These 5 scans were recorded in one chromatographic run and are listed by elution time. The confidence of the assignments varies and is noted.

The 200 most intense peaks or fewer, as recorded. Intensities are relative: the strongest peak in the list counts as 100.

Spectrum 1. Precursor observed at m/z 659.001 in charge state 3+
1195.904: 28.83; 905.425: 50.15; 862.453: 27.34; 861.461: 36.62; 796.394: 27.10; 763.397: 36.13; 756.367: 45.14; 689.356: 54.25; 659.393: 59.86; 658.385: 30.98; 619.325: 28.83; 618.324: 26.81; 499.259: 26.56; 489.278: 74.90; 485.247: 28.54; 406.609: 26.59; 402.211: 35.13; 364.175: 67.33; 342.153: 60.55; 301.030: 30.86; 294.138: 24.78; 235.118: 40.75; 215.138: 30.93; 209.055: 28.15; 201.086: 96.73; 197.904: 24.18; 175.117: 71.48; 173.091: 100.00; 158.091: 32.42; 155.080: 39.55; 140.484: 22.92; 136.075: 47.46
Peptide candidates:
- YIDHVQITVSEAEGVGTR with an M+1 precursor - high, 90%
Protein's organism: Nitrospira moscoviensis
Interpreted peaks: 136.075 is imm Y, 158.091 is y1-NH3+, 175.117 is y1+, 489.278 is y5+, 618.324 is y6+, 619.325 is y6+ isotope, 689.356 is y7+, 756.367 is b6+, 905.425 is y9+

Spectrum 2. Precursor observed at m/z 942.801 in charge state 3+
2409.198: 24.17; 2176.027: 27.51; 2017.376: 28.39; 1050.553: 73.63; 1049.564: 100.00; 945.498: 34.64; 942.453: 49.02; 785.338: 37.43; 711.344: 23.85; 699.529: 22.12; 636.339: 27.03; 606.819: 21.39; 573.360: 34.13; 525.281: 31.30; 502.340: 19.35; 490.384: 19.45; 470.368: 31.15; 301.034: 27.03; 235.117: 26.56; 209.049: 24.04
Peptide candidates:
- LGVFGEWQHPYLTM[Oxidation]TPSYEATIIR with an M+1 precursor - low, 55%
Interpreted peaks: 502.340 is y4+, 525.281 is y9++, 1049.564 is y9+, 2409.198 is y20+

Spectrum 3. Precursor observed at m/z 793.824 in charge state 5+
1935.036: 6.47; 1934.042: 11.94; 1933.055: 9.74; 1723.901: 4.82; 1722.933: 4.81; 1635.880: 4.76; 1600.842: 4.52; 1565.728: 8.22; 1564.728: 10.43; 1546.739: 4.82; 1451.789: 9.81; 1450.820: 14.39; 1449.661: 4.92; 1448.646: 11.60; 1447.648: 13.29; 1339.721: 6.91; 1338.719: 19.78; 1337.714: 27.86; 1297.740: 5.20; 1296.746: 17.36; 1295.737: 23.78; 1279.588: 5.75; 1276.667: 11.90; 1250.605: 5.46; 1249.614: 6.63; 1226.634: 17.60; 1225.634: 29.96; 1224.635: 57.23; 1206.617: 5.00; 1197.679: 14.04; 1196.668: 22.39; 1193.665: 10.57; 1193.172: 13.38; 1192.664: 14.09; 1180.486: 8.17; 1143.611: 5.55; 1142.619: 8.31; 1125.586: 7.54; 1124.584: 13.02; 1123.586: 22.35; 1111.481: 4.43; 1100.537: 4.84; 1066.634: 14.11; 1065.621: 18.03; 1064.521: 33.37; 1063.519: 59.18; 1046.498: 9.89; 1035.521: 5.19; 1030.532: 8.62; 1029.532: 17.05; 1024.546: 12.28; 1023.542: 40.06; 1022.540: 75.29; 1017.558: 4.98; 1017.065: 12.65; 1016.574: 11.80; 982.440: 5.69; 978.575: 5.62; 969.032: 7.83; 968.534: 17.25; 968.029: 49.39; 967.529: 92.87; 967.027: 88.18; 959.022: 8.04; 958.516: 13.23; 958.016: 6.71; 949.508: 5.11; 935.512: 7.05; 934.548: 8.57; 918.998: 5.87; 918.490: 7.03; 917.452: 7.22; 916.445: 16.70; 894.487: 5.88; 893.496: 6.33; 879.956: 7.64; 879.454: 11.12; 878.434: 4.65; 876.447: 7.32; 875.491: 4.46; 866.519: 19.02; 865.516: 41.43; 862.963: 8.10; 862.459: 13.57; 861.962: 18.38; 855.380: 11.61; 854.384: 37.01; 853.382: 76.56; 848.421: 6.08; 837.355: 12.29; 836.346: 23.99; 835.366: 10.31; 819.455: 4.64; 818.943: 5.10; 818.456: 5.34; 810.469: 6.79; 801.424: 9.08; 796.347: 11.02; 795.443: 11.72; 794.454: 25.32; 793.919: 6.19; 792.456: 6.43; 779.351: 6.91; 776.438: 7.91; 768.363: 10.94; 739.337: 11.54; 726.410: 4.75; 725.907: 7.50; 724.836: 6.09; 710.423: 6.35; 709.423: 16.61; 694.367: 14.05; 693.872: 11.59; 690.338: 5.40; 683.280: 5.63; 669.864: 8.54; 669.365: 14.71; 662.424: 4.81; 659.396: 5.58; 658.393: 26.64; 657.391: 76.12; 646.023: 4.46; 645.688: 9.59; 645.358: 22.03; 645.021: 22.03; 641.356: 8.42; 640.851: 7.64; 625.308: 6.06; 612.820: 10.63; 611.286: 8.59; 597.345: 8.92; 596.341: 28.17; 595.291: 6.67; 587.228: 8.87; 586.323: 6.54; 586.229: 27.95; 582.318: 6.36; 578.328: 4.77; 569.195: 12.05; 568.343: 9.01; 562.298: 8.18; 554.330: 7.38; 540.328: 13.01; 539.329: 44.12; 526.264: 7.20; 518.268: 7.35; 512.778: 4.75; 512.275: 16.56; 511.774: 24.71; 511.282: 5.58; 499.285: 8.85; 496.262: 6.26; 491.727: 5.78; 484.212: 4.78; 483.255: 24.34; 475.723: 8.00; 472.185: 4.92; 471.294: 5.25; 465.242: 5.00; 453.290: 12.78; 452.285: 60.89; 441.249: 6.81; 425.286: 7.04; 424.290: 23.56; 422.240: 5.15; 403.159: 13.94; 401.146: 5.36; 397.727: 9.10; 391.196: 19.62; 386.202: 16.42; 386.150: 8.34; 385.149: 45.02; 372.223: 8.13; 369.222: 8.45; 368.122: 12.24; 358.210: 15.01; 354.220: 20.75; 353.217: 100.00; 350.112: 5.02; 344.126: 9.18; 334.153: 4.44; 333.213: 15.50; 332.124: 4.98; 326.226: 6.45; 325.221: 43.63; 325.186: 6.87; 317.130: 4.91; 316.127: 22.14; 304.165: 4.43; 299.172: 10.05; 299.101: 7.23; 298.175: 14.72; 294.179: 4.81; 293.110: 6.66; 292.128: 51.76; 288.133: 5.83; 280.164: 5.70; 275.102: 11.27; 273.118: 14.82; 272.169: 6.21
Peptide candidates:
- GPIPMDGANPIW[Oxidation]ESVPGVVVPLSGQLITTPMHPNISVK with an M+1 precursor - moderate, 65%
- GPIPMDGANPIWESVP[Oxidation]GVVVPLSGQLITTPMHPNISVK with an M+1 precursor - very low, 25%
Protein's organism: Nitrospira moscoviensis
Interpreted peaks (best match): 273.118 is int SGQ, 280.164 is int PLS-H2O, 298.175 is int PLS, 299.172 is int GQL, 325.186 is int NPI, 332.124 is int W[Oxidation]E, 333.213 is y3+, 344.126 is int PMD, 353.217 is int VPGV, 354.220 is int VPGV isotope, 386.202 is int LSGQ, 397.727 is y7++, 401.146 is int PMDG, 452.285 is int PGVVV, 453.290 is int PGVVV isotope, 472.185 is int PMDGA, 483.255 is int PLSGQ, 496.262 is b5+, 511.282 is int PNISV, 511.774 is y9++, 512.275 is y9++ isotope, 512.778 is y9++ 2nd isotope, 562.298 is y10++, 586.229 is int PMDGAN, 587.228 is int PMDGAN isotope, 596.341 is int PLSGQL, 597.345 is int PLSGQL isotope, 611.286 is b6+, 612.820 is y11++, 645.021 is y18+++, 645.358 is y18+++ isotope, 645.688 is y18+++ 2nd isotope, 646.023 is y18+++ 3rd isotope, 657.391 is y6+, 658.393 is y6+ isotope, 659.396 is y6+ 2nd isotope, 669.365 is y12++, 669.864 is y12++ isotope, 690.338 is int PMHPNI, 725.907 is y13++, 726.410 is y13++ isotope, 739.337 is b8+, 776.438 is y7-H2O+, 795.443 is y23+++, 818.456 is y15++, 835.366 is b9-H2O+, 836.346 is b9-NH3+, 837.355 is b9-NH3+ isotope, 853.382 is b9+, 854.384 is b9+ isotope, 855.380 is b9+ 2nd isotope, 861.962 is y16++, 862.459 is y16++ isotope, 862.963 is y16++ 2nd isotope, 918.490 is y17++, 918.998 is y17++ isotope, 958.016 is y18-H2O++, 958.516 is y18-NH3++, 959.022 is y18-NH3++ isotope, 967.027 is y18++, 967.529 is y18++ isotope, 968.029 is y18++ 2nd isotope, 968.534 is y18++ 3rd isotope, 1016.574 is y19++, 1022.540 is y9+, 1023.542 is y9+ isotope, 1024.546 is y9+ 2nd isotope, 1035.521 is a11+, 1046.498 is b11-NH3+, 1063.519 is b11+, 1064.521 is b11+ isotope, 1123.586 is y10+, 1124.584 is y10+ isotope, 1125.586 is y10+ 2nd isotope, 1192.664 is y23++, 1193.172 is y23++ isotope, 1193.665 is y23++ 2nd isotope, 1206.617 is y11-H2O+, 1224.635 is y11+, 1225.634 is y11+ isotope, 1226.634 is y11+ 2nd isotope, 1337.714 is y12+, 1338.719 is y12+ isotope, 1339.721 is y12+ 2nd isotope, 1450.820 is y13+, 1635.880 is y15+, 1722.933 is y16+, 1933.055 is y18+, 1934.042 is y18+ isotope, 1935.036 is y18+ 2nd isotope

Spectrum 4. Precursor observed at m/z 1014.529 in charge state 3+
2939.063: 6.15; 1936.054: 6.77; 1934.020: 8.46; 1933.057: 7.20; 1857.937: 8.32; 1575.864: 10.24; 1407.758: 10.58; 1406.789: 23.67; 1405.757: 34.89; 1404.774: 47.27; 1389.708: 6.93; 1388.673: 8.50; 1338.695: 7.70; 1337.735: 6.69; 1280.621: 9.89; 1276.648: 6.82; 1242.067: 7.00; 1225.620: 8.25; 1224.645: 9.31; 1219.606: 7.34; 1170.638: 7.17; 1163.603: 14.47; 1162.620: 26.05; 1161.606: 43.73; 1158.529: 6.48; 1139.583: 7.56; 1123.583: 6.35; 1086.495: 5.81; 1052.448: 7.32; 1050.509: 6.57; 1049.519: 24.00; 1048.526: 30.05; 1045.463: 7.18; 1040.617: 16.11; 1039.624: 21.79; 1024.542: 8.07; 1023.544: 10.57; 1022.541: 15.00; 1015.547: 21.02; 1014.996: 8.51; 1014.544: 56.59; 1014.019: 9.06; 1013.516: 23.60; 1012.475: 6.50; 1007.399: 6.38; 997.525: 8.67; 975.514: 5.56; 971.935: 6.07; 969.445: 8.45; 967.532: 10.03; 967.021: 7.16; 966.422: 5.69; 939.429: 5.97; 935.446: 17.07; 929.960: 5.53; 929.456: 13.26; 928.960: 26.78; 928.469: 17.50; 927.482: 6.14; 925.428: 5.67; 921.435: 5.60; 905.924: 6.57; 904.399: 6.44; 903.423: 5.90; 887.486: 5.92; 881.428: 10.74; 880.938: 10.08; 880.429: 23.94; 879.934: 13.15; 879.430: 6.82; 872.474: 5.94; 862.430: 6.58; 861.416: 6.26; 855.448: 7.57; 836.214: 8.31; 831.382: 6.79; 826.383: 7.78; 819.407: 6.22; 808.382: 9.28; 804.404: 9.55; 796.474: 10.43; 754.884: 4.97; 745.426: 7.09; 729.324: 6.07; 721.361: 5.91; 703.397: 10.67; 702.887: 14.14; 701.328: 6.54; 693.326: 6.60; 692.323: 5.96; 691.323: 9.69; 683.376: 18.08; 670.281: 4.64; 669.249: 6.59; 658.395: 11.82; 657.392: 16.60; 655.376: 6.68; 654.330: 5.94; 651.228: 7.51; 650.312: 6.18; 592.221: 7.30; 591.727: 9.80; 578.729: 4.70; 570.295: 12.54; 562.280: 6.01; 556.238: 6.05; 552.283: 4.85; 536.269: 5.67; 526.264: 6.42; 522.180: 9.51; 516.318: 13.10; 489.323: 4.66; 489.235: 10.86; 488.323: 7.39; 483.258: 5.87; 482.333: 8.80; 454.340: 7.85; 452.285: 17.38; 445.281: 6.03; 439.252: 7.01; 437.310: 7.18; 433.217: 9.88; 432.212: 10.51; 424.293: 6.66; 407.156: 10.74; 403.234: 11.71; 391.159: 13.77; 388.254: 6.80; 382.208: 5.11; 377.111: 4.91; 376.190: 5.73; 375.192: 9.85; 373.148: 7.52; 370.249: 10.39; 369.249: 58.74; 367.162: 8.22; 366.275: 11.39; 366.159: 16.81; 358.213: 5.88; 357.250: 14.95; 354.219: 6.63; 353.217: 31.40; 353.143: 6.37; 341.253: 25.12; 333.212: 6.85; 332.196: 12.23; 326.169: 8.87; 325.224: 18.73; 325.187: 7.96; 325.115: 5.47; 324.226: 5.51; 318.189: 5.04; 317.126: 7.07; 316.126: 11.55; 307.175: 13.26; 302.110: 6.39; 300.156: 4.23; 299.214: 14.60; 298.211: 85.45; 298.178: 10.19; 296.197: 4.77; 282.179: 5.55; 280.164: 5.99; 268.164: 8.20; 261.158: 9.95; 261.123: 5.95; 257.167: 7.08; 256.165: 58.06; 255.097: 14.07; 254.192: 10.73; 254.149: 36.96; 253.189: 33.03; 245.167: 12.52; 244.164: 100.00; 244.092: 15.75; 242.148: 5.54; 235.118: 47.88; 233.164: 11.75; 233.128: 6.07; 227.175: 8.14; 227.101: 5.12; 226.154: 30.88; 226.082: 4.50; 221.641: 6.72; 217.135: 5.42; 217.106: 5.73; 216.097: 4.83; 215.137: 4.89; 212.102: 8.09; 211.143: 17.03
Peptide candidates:
- IALALFDQYDWEGIPHMPVELMLLPK with an M+2 precursor - high, 90%
Protein's organism: Nitrospira moscoviensis
Interpreted peaks: 226.154 is y2-H2O+, 244.164 is y2+, 245.167 is y2+ isotope, 256.165 is int ALA, 257.167 is int ALA isotope, 268.164 is int GIP, 298.211 is b3+, 299.214 is b3+ isotope, 300.156 is int EGI, 324.226 is int LLP, 326.169 is int PVE, 332.196 is int ALF, 341.253 is a4+, 357.250 is y3+, 358.213 is int LML, 366.159 is int PHM, 367.162 is int PHM isotope, 369.249 is b4+, 370.249 is b4+ isotope, 373.148 is int WEG, 391.159 is int FDQ, 407.156 is int DQY, 439.252 is int PVEL, 445.281 is int LALF, 454.340 is a5+, 482.333 is b5+, 522.180 is int DQYD, 562.280 is int PHMPV, 570.295 is int PVELM, 683.376 is int PVELML, 691.323 is int PHMPVE, 692.323 is int PHMPVE isotope, 693.326 is int PHMPVE 2nd isotope, 702.887 is y12++, 855.448 is b8-NH3+, 872.474 is b8+, 935.446 is b16++, 1039.624 is y9+, 1139.583 is y19-H2O++, 1170.638 is y10+, 1389.708 is b24-H2O++, 1404.774 is y12+

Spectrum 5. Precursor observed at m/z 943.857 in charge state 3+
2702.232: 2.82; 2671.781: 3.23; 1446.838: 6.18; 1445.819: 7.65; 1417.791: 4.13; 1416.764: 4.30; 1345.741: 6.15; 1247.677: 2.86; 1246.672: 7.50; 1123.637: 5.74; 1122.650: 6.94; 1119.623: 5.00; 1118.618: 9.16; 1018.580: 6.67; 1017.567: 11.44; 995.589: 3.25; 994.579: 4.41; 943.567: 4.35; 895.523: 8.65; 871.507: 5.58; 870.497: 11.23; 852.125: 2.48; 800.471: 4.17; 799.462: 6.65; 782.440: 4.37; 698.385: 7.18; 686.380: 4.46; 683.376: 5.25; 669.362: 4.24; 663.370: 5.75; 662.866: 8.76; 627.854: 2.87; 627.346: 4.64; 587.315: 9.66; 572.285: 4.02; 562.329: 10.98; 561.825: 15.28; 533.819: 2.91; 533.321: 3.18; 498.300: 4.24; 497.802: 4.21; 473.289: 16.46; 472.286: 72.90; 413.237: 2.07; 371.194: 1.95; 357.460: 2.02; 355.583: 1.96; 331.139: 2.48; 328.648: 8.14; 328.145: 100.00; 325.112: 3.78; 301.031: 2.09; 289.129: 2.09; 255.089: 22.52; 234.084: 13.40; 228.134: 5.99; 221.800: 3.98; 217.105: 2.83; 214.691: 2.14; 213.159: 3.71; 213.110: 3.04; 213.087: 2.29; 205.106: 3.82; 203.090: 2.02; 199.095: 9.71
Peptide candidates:
- IVAQQELIVAGM[Oxidation]AAAVQTFALVDPSLR with an M+2 precursor - high, 90%
Protein's organism: Nitrospira moscoviensis
Interpreted peaks: 213.087 is int DP, 213.159 is b2+, 228.134 is y4-NH3++, 371.194 is int QEL, 472.286 is y4+, 473.289 is y4+ isotope, 587.315 is y5+, 669.362 is b6+, 686.380 is y6+, 782.440 is b7+, 799.462 is y7+, 800.471 is y7+ isotope, 870.497 is y8+, 871.507 is y8+ isotope, 895.523 is b8+, 994.579 is b9+, 995.589 is b9+ isotope, 1017.567 is y9+, 1118.618 is y10+, 1119.623 is y10+ isotope, 1122.650 is b11+, 1246.672 is y11+, 1247.677 is y11+ isotope, 1345.741 is y12+, 1416.764 is y13+

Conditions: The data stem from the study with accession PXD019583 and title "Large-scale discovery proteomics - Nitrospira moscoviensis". The sample was taken from Nitrospira moscoviensis. Recorded for this sample: run type: fraction series; strain: M-1; genome: NZ_CP011801.1; material: cells; medium: NOB mineral salts medium with nitrite; setting: membrane bioreactor, steady state; extract: soluble protein fraction, high pH reversed-phase fractionated; fraction: high pH fraction 8. Cleaved with trypsin. Mass spectrometer used: Q Exactive.